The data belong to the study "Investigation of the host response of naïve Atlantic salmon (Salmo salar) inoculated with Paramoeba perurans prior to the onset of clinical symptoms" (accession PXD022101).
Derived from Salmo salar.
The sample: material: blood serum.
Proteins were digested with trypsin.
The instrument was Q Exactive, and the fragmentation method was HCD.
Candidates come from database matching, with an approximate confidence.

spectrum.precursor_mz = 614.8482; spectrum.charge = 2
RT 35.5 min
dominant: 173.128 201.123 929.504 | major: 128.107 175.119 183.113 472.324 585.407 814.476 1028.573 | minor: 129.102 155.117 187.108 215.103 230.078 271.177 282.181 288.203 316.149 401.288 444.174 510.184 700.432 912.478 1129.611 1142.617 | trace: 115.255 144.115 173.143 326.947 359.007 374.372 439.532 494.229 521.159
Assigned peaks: a2 (173.128); y8 (929.504); b2 (201.123); b2-H2O (183.113); y9 (1028.573); y5 (585.407); y4 (472.324); y7 (814.476); y1 (175.119); y6 (700.432); b3-H2O (282.181); y10 (1129.611); y3 (401.288); y2 (288.203); y8-NH3 (912.478); y2-NH3 (271.177); internal VD-CO (187.108); internal VD (215.103); internal DN (230.078); internal VDND (444.174); internal TVD (316.149)
Best candidate: VTVDNDIALLR (confidence 99%)
Mods: none
Elemental formula: C53H93N15O18
Explained intensity: 87%
Bonds covered: 10 of 10
Organism: Salmo salar
Neutral mass: 1227.682 Da